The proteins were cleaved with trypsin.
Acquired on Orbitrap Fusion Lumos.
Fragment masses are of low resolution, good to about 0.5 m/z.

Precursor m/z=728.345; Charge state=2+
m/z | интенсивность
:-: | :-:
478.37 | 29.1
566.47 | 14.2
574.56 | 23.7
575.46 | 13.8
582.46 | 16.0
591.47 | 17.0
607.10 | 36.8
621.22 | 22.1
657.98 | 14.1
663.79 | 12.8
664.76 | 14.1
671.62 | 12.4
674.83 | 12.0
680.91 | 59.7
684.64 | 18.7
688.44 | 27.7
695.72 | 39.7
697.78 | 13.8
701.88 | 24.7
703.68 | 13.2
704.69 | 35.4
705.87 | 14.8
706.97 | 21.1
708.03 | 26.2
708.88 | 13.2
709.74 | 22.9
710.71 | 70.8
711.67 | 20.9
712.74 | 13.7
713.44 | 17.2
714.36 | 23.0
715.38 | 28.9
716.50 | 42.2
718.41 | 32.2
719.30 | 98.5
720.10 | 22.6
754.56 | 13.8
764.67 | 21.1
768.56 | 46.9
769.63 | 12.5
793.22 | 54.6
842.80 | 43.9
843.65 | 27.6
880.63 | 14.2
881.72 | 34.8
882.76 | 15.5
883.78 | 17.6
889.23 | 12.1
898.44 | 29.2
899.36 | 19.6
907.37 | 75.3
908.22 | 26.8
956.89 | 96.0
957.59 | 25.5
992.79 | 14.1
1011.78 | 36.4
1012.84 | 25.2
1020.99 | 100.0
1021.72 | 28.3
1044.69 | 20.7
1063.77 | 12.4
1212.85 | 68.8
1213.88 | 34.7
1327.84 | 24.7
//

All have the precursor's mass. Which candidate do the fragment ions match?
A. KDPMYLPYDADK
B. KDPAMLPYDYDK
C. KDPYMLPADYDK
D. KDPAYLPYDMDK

Option D. Matching the b and y ions to the spectrum gives 5 for A, 6 for B, 5 for C and 11 for D.

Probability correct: 99%
Fragment matches: 719.30 precursor-H2O++, 1212.85 y10+, 768.56 y6+, 607.10 y10++, 881.72 y7+, 1213.88 y10+ isotope, 688.44 b6+, 1327.84 y11+, 1044.69 y8+, 882.76 y7+ isotope, 664.76 y11++, 769.63 y6+ isotope, 671.62 y5+ or b6-NH3+, 1063.77 b9+